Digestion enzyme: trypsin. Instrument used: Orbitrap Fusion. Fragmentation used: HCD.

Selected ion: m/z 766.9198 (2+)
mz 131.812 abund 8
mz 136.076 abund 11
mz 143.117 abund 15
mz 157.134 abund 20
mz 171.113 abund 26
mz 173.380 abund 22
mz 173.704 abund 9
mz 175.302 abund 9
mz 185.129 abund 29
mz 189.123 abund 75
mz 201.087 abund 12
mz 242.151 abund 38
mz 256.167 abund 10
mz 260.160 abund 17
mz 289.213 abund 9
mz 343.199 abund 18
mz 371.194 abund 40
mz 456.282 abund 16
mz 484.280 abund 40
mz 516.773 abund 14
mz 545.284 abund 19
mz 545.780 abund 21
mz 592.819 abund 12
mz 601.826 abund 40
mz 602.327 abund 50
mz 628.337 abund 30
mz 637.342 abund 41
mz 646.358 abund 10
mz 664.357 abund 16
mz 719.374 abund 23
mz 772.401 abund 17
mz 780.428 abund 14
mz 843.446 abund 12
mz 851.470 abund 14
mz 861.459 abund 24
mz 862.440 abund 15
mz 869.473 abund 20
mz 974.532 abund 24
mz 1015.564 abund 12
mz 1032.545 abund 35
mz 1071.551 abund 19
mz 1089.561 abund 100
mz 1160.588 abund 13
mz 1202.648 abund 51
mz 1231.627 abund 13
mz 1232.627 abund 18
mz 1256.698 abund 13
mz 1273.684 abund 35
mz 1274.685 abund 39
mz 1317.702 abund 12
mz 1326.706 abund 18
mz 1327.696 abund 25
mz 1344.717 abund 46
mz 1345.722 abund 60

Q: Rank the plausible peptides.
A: GLAELGSGLAYGLAALG
Confidence: almost certain

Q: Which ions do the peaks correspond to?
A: 189.123 [y2] | 260.160 [y3] | 664.357 [y7] | 171.113 [b2] | 242.151 [b3] | 371.194 [b4] | 484.280 [b5] | 628.337 [b7] | 869.473 [b10] | 1032.545 [b11] | 1089.561 [b12] | 1202.648 [b13] | 1273.684 [b14] | 1344.717 [b15] | 974.532 [y11-H2O] | 780.428 [b9-H2O] | 851.470 [b10-H2O] | 1071.551 [b12-H2O] | 1326.706 [b15-H2O] | 143.117 [a2] | 343.199 [a4] | 456.282 [a5] | 157.134 [int(LA-CO)] | 185.129 [int(LA)] | 201.087 [int(AE)] | 256.167 [int(LAA)] | 136.076 [imm Y] | 1274.685 [b14 13C] | 1345.722 [b15 13C]